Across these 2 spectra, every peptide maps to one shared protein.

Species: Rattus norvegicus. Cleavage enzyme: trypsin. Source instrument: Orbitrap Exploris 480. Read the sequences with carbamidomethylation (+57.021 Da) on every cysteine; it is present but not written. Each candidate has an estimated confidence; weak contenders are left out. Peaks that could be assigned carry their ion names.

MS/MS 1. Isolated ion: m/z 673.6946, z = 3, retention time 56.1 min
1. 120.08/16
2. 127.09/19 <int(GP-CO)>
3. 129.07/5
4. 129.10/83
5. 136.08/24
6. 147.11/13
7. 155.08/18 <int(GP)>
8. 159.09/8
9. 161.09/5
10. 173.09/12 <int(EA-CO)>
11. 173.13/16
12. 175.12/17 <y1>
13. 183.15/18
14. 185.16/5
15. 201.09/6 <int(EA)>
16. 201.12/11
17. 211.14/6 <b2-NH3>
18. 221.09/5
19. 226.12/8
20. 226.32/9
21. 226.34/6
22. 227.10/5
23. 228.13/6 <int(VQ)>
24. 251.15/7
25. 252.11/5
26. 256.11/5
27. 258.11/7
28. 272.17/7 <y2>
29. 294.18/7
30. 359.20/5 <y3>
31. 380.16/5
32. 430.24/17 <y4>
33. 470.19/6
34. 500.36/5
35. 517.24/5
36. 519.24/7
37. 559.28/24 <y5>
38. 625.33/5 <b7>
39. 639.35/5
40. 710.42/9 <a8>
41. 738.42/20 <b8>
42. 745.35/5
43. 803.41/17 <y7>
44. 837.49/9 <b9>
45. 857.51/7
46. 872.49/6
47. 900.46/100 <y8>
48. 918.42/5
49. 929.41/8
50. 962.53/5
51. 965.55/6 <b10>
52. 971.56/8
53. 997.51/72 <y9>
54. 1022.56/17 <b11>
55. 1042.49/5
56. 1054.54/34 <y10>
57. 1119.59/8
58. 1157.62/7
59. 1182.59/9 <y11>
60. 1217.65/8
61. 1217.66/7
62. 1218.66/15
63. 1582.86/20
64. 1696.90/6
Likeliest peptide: VKEGPGGIVQGPPMLEASPR
Estimated probability: 0.99
Other candidates: none close
Another precursor seems to contribute: SDKWIDIHNPATNEVVGRVPQSTK (4+, m/z 673.60): 147.11 = y1; 517.24 = b4; 745.35 = b6; 872.49 = y8; 971.56 = y9; 1582.86 = y15; 1696.90 = y16

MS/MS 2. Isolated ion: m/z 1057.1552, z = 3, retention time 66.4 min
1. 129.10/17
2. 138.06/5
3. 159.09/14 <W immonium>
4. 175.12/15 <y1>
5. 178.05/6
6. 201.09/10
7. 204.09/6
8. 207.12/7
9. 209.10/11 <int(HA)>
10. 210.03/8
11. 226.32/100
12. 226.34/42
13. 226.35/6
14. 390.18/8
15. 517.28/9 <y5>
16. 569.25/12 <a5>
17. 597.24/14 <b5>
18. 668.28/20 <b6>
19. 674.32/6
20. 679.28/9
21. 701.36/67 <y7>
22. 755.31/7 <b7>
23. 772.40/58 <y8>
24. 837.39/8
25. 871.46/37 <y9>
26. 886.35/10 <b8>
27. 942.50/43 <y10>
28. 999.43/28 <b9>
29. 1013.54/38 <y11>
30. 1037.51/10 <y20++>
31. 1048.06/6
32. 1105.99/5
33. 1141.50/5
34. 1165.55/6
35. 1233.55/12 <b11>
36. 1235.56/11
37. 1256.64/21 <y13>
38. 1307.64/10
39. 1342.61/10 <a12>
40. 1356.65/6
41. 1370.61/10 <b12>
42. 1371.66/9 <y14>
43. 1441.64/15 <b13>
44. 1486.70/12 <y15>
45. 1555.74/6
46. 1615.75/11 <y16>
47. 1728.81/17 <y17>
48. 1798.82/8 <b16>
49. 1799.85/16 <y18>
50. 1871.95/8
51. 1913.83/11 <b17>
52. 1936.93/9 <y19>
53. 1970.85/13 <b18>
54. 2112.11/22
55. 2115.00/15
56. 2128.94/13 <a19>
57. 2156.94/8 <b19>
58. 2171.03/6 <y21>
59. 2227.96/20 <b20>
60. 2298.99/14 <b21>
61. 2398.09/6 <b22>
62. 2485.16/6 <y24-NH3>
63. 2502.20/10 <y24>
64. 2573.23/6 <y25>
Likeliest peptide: ASWDHASMLPHHALEDDGWAAVAPSPSSAR
Estimated probability: 0.99
Other candidates: none close

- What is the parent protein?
  CDC42 effector protein (Rho GTPase binding) 4 (Predicted), isoform CRA_a (Cdc42ep4, A0A8I5Y758).

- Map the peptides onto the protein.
  VKEGPGGIVQGPPMLEASPR (236-255), ASWDHASMLPHHALEDDGWAAVAPSPSSAR (262-291).

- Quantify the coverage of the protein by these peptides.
  Of 350 residues, they cover 50 (14%).